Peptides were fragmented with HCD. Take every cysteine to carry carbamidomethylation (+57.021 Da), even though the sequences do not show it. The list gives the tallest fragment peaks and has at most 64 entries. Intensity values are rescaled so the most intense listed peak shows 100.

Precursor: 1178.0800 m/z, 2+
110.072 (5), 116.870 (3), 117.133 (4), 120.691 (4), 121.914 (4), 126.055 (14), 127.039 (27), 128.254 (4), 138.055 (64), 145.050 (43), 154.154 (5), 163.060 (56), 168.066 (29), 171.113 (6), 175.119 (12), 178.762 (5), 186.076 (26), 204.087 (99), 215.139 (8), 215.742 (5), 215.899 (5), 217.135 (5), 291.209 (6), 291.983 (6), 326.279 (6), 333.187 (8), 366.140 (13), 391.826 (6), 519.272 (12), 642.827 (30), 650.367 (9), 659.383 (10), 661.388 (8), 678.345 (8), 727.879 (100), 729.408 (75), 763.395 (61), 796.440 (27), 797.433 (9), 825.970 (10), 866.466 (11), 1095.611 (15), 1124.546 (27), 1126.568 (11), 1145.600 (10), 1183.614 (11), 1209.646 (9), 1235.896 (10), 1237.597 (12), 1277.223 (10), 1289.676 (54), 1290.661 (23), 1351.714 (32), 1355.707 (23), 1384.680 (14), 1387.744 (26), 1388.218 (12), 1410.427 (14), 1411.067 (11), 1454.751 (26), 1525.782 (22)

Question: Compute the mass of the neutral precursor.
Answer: 2354.145 Da, the result of (m/z minus 1.00728) times 2.

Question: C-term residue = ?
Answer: Residue: arginine (R).

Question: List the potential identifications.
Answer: AANDLQGCAVATGPYHPIWTGR (probable, 90%)

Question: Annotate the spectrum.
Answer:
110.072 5 immonium H
116.870 3 unassigned
117.133 4 unassigned
120.691 4 unassigned
121.914 4 unassigned
126.055 14 unassigned
127.039 27 unassigned
128.254 4 unassigned
138.055 64 unassigned
145.050 43 unassigned
154.154 5 unassigned
163.060 56 unassigned
168.066 29 unassigned
171.113 6 unassigned
175.119 12 y1
178.762 5 unassigned
186.076 26 unassigned
204.087 99 unassigned
215.139 8 unassigned
215.742 5 unassigned
215.899 5 unassigned
217.135 5 unassigned
291.209 6 unassigned
291.983 6 unassigned
326.279 6 unassigned
333.187 8 y3
366.140 13 unassigned
391.826 6 unassigned
519.272 12 y4
642.827 30 y11²⁺
650.367 9 unassigned
659.383 10 unassigned
661.388 8 unassigned
678.345 8 y12²⁺
727.879 100 y13²⁺
729.408 75 y6
763.395 61 y14²⁺
796.440 27 unassigned
797.433 9 unassigned
825.970 10 unassigned
866.466 11 y7
1095.611 15 unassigned
1124.546 27 unassigned
1126.568 11 y9
1145.600 10 unassigned
1183.614 11 y10
1209.646 9 unassigned
1235.896 10 unassigned
1237.597 12 unassigned
1277.223 10 unassigned
1289.676 54 unassigned
1290.661 23 unassigned
1351.714 32 unassigned
1355.707 23 y12
1384.680 14 unassigned
1387.744 26 unassigned
1388.218 12 unassigned
1410.427 14 unassigned
1411.067 11 unassigned
1454.751 26 y13
1525.782 22 y14